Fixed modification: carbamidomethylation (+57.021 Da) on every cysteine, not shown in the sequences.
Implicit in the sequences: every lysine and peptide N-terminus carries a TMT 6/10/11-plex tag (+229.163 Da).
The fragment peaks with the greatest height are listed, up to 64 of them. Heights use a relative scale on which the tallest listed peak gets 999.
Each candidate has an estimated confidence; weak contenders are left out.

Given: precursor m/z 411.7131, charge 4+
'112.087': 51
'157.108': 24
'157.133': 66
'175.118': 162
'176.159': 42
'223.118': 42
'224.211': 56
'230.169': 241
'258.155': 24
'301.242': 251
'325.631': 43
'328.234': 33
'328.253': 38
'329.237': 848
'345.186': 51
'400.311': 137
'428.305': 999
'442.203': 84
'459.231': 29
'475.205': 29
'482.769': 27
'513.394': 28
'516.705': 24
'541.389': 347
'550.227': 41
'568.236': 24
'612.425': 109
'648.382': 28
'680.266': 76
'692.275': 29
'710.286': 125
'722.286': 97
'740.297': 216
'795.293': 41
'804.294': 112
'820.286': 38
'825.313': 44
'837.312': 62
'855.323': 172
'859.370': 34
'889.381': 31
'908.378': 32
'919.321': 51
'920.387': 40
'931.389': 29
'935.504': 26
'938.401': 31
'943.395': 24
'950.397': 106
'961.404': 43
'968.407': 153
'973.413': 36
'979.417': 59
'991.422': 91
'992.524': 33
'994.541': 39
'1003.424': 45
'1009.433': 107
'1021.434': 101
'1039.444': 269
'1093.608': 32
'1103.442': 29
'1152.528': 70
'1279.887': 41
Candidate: VVLALDGSVNSM[+15.9949]R plus a calcium ion in place of two protons (+37.947 Da), site not determined [0.90]
From protein: UspA domain-containing protein (NEMVEDRAFT_v1g244537, A7SDN9)
Measured neutral mass: 1642.823 Da
Peak annotations: immonium R-NH3 = 112.09, y1-H2O = 157.11, y1 = 175.12, cleaved tag = 230.17, y2-CH4SO = 258.16, a1 = 301.24, b1 = 329.24, y3-CH4SO = 345.19, a2 = 400.31, b2 = 428.31, y4-CH4SO = 459.23, a3 = 513.39, y9²⁺ = 516.71, b3 = 541.39, b4 = 612.43, y8-CH4SO = 855.32, y8 = 919.32, b7 = 935.50, y9-CH4SO = 968.41, y10-CH4SO = 1039.44, y10 = 1103.44, y11-CH4SO = 1152.53

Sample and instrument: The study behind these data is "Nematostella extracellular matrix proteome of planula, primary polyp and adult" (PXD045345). The origin of the sample is Nematostella vectensis. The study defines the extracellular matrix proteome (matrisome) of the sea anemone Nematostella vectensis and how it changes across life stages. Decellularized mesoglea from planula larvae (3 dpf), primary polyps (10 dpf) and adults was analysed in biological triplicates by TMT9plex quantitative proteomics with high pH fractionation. Sample details: material: decellularized mesoglea (extracellular matrix). The digest was prepared with trypsin. For these measurements the instrument was Q Exactive.